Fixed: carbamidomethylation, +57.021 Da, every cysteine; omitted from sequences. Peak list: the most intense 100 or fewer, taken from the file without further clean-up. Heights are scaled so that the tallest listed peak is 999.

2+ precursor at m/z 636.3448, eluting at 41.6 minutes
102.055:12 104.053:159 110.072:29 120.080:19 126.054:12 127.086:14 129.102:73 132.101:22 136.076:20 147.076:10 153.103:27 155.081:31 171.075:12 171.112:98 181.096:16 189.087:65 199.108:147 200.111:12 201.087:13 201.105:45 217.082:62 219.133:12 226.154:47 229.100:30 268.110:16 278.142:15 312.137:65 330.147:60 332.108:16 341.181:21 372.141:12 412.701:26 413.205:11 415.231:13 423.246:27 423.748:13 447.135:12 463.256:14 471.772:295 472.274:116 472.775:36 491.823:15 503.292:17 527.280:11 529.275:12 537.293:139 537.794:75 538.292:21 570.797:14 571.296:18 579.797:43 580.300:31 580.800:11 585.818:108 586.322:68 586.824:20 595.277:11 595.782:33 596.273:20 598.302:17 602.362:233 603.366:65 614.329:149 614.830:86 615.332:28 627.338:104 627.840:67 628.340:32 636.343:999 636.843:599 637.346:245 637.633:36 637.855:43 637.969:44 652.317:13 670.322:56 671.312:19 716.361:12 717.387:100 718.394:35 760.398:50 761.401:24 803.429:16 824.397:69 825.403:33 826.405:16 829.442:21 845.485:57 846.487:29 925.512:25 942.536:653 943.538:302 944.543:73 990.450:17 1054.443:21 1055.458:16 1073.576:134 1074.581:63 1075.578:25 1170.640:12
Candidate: TPMPKDVRQSL
Confidence: 99%
Next best: none
Modified residues: none; Elemental formula: C54H94N16O17S; Theoretical neutral mass: 1270.6704 Da; Species: Homo sapiens
Peaks accounted for: immonium M 104.053, y1 132.101, a2 171.112, b2-H2O 181.096, b2 199.108, b2 isotope 200.111, PM-CO internal 201.105, y2 219.133, PK internal 226.154, PM internal 229.100, b3-H2O 312.137, b3 330.147, PKD internal 341.181, y7(2+) 423.246, y7(2+) isotope 423.748, y8(2+) 471.772, y8(2+) isotope 472.274, y8(2+) 2nd isotope 472.775, y4 503.292, b9(2+) 527.280, y9(2+) 537.293, y9(2+) isotope 537.794, y9(2+) 2nd isotope 538.292, b10(2+) 570.797, b10(2+) isotope 571.296, y10(2+) 585.818, y10(2+) isotope 586.322, y10(2+) 2nd isotope 586.824, y5 602.362, y5 isotope 603.366, precursor-H2O(2+) 627.338, precursor-H2O(2+) isotope 627.840, precursor-H2O(2+) 2nd isotope 628.340, precursor(2+) 636.343, precursor(2+) isotope 636.843, precursor(2+) 2nd isotope 637.346, b6-H2O 652.317, b6 670.322, y6 717.387, y6 isotope 718.394, y7 845.485, y7 isotope 846.487, y8-NH3 925.512, y8 942.536, y8 isotope 943.538, y8 2nd isotope 944.543, y9 1073.576, y9 isotope 1074.581, y9 2nd isotope 1075.578, y10 1170.640

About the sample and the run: Derived from Homo sapiens. Conditions of this sample: strain: HCC1937; material: cells; extract: HLA class I bound peptides (immunoprecipitation); method: Q Exactive. Dissociation method: HCD.